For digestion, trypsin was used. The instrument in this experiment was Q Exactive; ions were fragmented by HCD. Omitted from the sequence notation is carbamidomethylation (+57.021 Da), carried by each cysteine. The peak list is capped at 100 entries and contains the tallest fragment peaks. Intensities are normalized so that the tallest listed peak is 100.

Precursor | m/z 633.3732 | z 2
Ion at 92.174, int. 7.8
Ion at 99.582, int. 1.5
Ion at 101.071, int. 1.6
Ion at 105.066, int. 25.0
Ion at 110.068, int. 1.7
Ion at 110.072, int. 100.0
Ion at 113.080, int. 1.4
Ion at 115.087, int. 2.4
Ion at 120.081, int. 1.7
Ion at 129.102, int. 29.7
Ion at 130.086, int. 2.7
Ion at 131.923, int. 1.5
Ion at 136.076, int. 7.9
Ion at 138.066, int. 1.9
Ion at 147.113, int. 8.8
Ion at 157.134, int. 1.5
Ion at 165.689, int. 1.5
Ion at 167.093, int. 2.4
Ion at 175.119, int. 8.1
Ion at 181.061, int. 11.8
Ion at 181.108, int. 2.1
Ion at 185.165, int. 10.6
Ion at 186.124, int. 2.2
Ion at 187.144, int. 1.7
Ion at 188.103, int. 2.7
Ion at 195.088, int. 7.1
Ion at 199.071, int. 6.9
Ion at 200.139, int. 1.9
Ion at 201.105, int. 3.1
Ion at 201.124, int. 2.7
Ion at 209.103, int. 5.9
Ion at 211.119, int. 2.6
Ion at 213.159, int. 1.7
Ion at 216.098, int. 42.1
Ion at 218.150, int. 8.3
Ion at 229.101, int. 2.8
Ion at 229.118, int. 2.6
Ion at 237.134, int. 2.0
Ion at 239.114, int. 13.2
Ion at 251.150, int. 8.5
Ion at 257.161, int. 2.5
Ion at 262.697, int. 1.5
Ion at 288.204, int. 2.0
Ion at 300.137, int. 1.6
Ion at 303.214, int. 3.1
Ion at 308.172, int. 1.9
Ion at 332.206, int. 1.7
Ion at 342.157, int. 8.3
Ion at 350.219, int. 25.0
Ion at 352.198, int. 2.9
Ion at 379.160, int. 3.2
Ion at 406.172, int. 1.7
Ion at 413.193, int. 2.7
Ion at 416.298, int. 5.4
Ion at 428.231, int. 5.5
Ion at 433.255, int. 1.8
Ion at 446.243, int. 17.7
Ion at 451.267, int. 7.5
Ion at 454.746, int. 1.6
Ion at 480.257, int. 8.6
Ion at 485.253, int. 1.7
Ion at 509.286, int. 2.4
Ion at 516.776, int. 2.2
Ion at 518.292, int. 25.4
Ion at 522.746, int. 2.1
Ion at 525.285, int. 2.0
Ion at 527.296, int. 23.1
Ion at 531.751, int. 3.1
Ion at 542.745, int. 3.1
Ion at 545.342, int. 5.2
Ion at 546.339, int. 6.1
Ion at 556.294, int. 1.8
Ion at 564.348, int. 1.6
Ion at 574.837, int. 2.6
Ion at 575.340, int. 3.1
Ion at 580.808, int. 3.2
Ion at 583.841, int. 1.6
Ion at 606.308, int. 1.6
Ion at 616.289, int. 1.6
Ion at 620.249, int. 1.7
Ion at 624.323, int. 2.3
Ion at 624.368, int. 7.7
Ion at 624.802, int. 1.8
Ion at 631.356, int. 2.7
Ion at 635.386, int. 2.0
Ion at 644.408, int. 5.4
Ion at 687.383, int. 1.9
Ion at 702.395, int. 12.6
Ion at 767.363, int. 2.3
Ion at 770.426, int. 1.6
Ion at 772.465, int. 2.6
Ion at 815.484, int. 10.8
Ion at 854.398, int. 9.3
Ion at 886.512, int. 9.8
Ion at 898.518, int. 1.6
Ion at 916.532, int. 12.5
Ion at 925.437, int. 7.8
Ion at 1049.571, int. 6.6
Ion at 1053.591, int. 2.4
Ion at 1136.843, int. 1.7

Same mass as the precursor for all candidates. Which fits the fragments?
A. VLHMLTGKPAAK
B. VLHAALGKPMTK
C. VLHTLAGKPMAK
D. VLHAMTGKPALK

Answer: C
b and y ions matched to peaks: 8 for A, 7 for B, 15 for C and 7 for D.

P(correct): 99%
Labelled peaks:
110.072 → immonium H
129.102 → y1-H2O
130.086 → y1-NH3
147.113 → y1
185.165 → a2
186.124 → internal GK
200.139 → y2-H2O
201.105 → internal PM-CO
201.124 → y2-NH3
211.119 → internal HT-CO
213.159 → b2
218.150 → y2
229.101 → internal PM
239.114 → internal HT
251.150 → internal LH
257.161 → internal AGK
300.137 → internal PMA
332.206 → b3-H2O
350.219 → b3
352.198 → internal LHT
428.231 → y4-H2O
433.255 → b4-H2O
446.243 → y4
451.267 → b4
518.292 → y10-H2O^2
527.296 → y10^2
546.339 → b5-H2O
564.348 → b5
574.837 → y11-H2O^2
575.340 → y11-H2O^2+i
583.841 → y11^2
624.368 → prec-H2O^2
631.356 → y6
635.386 → b6
702.395 → y7
815.484 → y8
898.518 → y9-H2O
916.532 → y9
1053.591 → y10
Probably mixed in: SQYNQVEIRK, charge 2, m/z 632.84; its peaks: b2 216.098, y2 303.214, b3 379.160, y3 416.298, y4 545.342, y5 644.408, y6 772.465, y7 886.512, y8 1049.571